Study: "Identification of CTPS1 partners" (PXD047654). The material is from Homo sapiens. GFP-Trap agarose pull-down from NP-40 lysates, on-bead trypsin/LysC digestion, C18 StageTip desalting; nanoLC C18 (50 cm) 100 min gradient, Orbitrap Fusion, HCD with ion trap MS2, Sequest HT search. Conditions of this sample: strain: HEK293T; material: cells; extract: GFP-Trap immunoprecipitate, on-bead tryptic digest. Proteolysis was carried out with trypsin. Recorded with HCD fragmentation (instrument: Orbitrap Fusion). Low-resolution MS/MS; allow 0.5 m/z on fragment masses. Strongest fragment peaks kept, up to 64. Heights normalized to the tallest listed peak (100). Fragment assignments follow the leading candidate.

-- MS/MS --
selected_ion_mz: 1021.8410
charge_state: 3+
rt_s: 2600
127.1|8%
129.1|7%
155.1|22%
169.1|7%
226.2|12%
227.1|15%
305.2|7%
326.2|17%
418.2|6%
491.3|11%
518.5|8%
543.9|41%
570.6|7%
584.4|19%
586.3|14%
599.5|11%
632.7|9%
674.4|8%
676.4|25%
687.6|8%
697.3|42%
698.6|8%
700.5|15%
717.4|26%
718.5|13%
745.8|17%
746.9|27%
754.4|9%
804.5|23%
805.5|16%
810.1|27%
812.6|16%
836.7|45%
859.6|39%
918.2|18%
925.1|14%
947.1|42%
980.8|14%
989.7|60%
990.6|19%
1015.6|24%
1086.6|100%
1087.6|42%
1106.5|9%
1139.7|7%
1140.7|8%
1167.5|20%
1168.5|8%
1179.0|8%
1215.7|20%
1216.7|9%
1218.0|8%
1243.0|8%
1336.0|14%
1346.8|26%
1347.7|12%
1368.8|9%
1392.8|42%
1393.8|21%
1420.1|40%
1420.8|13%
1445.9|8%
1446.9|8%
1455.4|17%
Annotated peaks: 127.1 a2; 129.1 y1-H2O; 155.1 b2; 226.2 b3; 305.2 b4-H2O; 518.5 y5; 543.9 y11^2+; 676.4 y7; 697.3 b15^2+; 745.8 b16^2+; 804.5 b9-NH3; 805.5 y8; 810.1 b17^2+; 836.7 y16^2+; 859.6 b18^2+; 925.1 b19^2+; 947.1 y28^3+; 989.7 b20^2+ or y10; 1015.6 y20^2+; 1086.6 y11; 1087.6 y11 13C; 1179.0 y23^2+; 1215.7 y12; 1216.7 y12 13C; 1243.0 y24^2+; 1336.0 y26^2+; 1346.8 y13; 1347.7 y13 13C; 1392.8 b15; 1393.8 b15 13C; 1420.1 y28^2+; 1445.9 y14; 1455.4 y29^2+
ID: GPAPAGEQLRGATGEPEVMEPALEGTGKEGK (0.99)
Modified residues: none; Theoretical neutral mass: 3062.4979 Da; Error: +1.1 ppm; Intensity explained: 68%; Bond coverage: 15 of 30; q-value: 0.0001; Protein: Nucleolar protein 6 (NOL6, Q9H6R4)